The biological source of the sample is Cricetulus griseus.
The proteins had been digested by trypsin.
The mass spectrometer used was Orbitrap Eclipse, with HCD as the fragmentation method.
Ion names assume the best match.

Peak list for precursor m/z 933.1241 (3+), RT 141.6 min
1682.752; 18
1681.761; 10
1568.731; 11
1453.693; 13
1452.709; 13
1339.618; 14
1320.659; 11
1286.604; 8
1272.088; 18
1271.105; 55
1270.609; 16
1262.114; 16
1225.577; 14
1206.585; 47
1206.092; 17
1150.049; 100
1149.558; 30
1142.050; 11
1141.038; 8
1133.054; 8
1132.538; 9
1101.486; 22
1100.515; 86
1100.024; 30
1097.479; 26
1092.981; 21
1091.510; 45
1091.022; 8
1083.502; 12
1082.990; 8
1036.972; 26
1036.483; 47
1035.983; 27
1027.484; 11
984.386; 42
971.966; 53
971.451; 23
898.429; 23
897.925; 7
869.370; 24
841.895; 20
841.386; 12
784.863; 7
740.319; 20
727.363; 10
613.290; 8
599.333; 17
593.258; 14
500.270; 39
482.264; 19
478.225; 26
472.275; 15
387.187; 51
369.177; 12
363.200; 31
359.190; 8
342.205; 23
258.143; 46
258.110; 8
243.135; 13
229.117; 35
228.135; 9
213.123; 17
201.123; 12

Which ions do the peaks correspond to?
{"y3": 363.200, "y4": 478.225, "y5": 593.258, "y6": 740.319, "y7": 869.370, "y8": 984.386, "y9": 1097.479, "y10": 1225.577, "y10 2+": 613.290, "y11": 1339.618, "y12": 1452.709, "y14": 1681.761, "y14 2+": 841.386, "y15 2+": 897.925, "y16 2+": 971.451, "y17 2+": 1035.983, "y18 2+": 1100.024, "y19 2+": 1149.558, "y20 2+": 1206.092, "y21 2+": 1270.609, "b3": 258.143, "b4": 387.187, "b5": 500.270, "b6": 599.333, "y17-NH3 2+": 1027.484, "y18-H2O 2+": 1091.022, "y18-NH3 2+": 1091.510, "y19-NH3 2+": 1141.038, "y21-NH3 2+": 1262.114, "b4-H2O": 369.177, "b5-H2O": 482.264, "a4": 359.190, "a5": 472.275, "int VE-CO": 201.123, "int VQ": 228.135, "int VE": 229.117, "int EL": 243.135, "int QE": 258.110, "int VEL": 342.205, "y14 2+ M+1": 841.895, "y17 2+ M+1": 1036.483, "y20 2+ M+1": 1206.585, "y14 M+1": 1682.752}

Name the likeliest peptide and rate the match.
SAVELVQEFLNDLNKLDEFDDSTR
Confidence: almost certain, 99%
Could also be: -

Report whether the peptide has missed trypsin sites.
The peptide has 1, after K15.

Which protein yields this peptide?
Protein zwilch (Zwilch, A0A8C2MFH8), residues 294 to 317; the same sequence is also encoded elsewhere (other genes: 1).

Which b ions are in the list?
b3, b4, b5 and b6.